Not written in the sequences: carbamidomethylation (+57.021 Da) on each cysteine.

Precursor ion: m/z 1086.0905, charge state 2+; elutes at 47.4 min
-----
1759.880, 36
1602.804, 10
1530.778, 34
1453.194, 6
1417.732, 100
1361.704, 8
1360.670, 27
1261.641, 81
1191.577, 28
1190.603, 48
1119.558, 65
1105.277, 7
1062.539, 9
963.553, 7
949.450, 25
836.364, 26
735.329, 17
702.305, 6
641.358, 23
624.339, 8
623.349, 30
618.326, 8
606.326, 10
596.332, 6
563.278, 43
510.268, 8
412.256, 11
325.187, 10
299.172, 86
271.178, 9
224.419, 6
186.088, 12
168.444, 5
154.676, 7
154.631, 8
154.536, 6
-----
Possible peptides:
1. NALIGTAIGVAAGLLTGDSATER, probability 0.99
Theoretical neutral mass: 2170.1594 Da | Precursor error: +3.3 ppm | Backbone bonds with an ion: 11 of 22 | Measured neutral mass: 2170.166 Da | Order not fixed by the main ion series: N1-A2, G5-A7, G9-V10, L14-T16, G17-D18, S19-R23
Fragment ions: 186.09 (b2); 271.18 (a3); 299.17 (b3); 412.26 (b4); 563.28 (y5); 623.35 (b7-H2O); 624.34 (b7-NH3); 641.36 (b7); 735.33 (y7); 1062.54 (y10); 1119.56 (y11); 1190.60 (y12); 1261.64 (y13); 1417.73 (y15)

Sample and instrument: The protease used was trypsin. Setup: Q Exactive, HCD.